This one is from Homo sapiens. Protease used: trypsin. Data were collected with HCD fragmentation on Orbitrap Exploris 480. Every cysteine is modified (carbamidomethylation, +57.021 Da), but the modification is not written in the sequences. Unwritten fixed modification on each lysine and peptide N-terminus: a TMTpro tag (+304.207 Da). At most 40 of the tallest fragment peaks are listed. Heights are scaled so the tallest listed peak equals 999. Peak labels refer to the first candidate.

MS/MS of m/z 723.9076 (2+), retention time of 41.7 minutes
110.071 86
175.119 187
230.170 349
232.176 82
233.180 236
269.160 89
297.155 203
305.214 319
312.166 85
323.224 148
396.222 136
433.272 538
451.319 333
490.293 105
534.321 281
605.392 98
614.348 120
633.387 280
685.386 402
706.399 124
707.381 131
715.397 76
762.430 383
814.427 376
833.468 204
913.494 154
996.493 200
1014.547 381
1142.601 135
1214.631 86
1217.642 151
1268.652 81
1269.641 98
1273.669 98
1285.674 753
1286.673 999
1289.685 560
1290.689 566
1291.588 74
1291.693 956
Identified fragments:
451.319,y1
614.348,y2
685.386,y3
814.427,y4
913.494,y5
1014.547,y6
433.272,b1
534.321,b2
633.387,b3
762.430,b4
833.468,b5
996.493,b6
605.392,a3
715.397,precursor-NH3^2
305.214,intact tag
Leading candidate: QTVEAM(diox)K
Confidence in the match: 90%
PTMs: dioxidation on M6 | Mass error: -2.7 ppm | Matched intensity: 39% | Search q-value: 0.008 | Species: Homo sapiens | Precursor neutral mass: 1445.801 Da | Order not fixed by the main ion series: none